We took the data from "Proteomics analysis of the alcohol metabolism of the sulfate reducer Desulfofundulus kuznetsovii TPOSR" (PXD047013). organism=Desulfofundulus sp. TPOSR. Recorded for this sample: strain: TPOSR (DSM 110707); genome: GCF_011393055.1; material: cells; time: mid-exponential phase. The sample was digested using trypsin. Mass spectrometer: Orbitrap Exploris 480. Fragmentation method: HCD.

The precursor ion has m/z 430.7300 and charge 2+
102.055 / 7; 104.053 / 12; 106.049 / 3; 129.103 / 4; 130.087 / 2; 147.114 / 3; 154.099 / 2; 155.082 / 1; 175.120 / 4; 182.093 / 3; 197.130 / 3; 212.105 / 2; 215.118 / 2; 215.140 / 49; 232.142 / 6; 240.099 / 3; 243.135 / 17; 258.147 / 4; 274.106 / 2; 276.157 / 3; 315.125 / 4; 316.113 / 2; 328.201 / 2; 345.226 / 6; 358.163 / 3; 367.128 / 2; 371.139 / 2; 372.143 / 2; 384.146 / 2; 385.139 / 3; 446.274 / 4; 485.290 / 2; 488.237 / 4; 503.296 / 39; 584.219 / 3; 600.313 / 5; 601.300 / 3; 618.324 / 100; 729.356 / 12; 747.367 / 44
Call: LEDGTLGR (99%)
Formula: C35H61N11O14 | Error: +6.4 ppm | Bond coverage: 7 of 7 | Specificity: one end was not made by the enzyme
Explained peaks:
102.055 / 7 "imm E"; 104.053 / 12 "none"; 106.049 / 3 "none"; 129.103 / 4 "none"; 130.087 / 2 "none"; 147.114 / 3 "none"; 154.099 / 2 "none"; 155.082 / 1 "none"; 175.120 / 4 "y1"; 182.093 / 3 "none"; 197.130 / 3 "none"; 212.105 / 2 "none"; 215.118 / 2 "y2-NH3"; 215.140 / 49 "a2"; 232.142 / 6 "y2"; 240.099 / 3 "none"; 243.135 / 17 "b2"; 258.147 / 4 "none"; 274.106 / 2 "int. DGT"; 276.157 / 3 "none"; 315.125 / 4 "none"; 316.113 / 2 "none"; 328.201 / 2 "y3-NH3"; 345.226 / 6 "y3"; 358.163 / 3 "b3"; 367.128 / 2 "none"; 371.139 / 2 "none"; 372.143 / 2 "none"; 384.146 / 2 "none"; 385.139 / 3 "none"; 446.274 / 4 "y4"; 485.290 / 2 "y5-H2O"; 488.237 / 4 "none"; 503.296 / 39 "y5"; 584.219 / 3 "none"; 600.313 / 5 "y6-H2O"; 601.300 / 3 "y6-NH3"; 618.324 / 100 "y6"; 729.356 / 12 "y7-H2O"; 747.367 / 44 "y7"